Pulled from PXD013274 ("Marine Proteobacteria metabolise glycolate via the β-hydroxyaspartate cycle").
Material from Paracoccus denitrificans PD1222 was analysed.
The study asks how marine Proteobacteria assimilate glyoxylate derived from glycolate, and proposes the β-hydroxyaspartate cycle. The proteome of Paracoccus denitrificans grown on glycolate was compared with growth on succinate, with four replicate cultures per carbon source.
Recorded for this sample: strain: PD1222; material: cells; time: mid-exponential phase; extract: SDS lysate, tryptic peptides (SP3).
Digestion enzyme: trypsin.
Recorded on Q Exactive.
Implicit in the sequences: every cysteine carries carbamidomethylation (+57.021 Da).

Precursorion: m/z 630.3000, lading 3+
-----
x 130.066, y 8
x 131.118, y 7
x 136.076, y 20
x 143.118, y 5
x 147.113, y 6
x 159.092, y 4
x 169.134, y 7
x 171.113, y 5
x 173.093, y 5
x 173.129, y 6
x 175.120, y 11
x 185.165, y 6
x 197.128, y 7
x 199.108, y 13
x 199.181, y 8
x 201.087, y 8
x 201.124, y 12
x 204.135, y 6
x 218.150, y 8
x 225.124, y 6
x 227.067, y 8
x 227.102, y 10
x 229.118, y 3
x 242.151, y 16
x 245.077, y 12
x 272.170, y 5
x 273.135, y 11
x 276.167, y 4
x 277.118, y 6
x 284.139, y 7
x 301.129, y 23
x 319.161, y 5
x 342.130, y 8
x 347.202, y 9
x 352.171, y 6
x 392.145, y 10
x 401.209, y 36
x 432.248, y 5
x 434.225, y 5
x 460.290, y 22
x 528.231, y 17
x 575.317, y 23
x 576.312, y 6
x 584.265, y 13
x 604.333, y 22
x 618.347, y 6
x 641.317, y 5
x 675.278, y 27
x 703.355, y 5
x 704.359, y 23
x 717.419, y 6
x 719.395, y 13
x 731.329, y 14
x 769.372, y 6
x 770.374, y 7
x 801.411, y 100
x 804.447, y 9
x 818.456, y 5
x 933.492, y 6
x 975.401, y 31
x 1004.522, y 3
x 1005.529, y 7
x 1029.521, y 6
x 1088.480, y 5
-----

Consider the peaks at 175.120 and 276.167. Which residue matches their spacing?
They sit 101.047 apart, and that matches threonine (T) (residue mass 101.048).

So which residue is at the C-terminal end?
It is arginine (R).

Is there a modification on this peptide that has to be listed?
No modification to report.

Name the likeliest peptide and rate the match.
1. HYPWFEDLPEDLATR 0.99

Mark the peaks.
imm. Y (136.076), imm. W (159.092), int(AT) (173.093), y1 (175.120), int(PE-28) (199.108), int(DL-28) (201.124), int(ED-18) (227.067), int(PE) (227.102), int(DL) (229.118), int(ED) (245.077), a2 (273.135), y2 (276.167), int(FE) (277.118), int(PW) (284.139), b2 (301.129), int(PED) (342.130), y3 (347.202), int(FED) (392.145), y7^2+ (401.209), y4 (460.290), y5 (575.317), b4 (584.265), int(PWFED) (675.278), y6 (704.359), b5 (731.329), y7 (801.411), b7 (975.401), y9 (1029.521), b8 (1088.480)
Apparently also in the isolation window: IQPVTDDIAESLGLSEAK/3 at m/z 629.33, with y1 (147.113), y2 (218.150), b2 (242.151), y4 (434.225), y6 (604.333), y7 (717.419), b7 (769.372), y8 (804.447), y9 (933.492), y10 (1004.522)